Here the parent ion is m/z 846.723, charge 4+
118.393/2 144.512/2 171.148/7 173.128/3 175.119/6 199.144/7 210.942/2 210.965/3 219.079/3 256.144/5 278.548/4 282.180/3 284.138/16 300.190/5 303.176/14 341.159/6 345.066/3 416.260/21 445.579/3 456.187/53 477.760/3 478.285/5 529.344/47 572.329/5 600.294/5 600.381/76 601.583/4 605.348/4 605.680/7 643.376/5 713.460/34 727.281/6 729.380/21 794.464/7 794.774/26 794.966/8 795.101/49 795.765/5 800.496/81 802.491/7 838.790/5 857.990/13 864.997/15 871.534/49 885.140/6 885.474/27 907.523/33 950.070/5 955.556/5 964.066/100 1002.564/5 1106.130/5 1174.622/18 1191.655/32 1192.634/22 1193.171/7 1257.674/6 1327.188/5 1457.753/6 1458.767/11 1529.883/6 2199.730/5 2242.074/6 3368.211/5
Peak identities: 175.119 y(1) +R; 303.176 y(2) +Q; 416.260 y(3) +L; 529.344 y(4) +L; 600.381 y(5) +A; 713.460 y(6) +L; 800.496 y(7) +S; 871.534 y(8) +A; 1174.622 y(11) +GDM; 1457.753 y(13) +PW; 729.380 y(13)^2; 199.144 b(2) +VV; 300.190 b(3) +T; 857.990 b(16)^2; 572.329 b(16)^3; 907.523 b(17)^2 +V; 605.348 b(17)^3; 964.066 b(18)^2 +I; 1191.655 b(22)^2; 794.774 b(22)^3; 282.180 b(3)-H2O; 955.556 b(9)-NH3; 478.285 b(9)-NH3^2; 171.148 a(2); 256.144 int(PW-CO); 284.138 int(PW); 341.159 int(PWG); 456.187 int(PWGD); 605.680 b(17)^3 iso1; 795.101 b(22)^3 iso1
Peptide call: VVTVGQFKIGLIHGHQVIPWGDMASLALLQR
Probability: 99%
Runners-up: none in contention
Modified residues: none
Cleavages seen: 15 of 30
Taxon: Homo sapiens

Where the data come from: Sample: Homo sapiens. The proteins underwent trypsin digestion. Acquired with HCD fragmentation.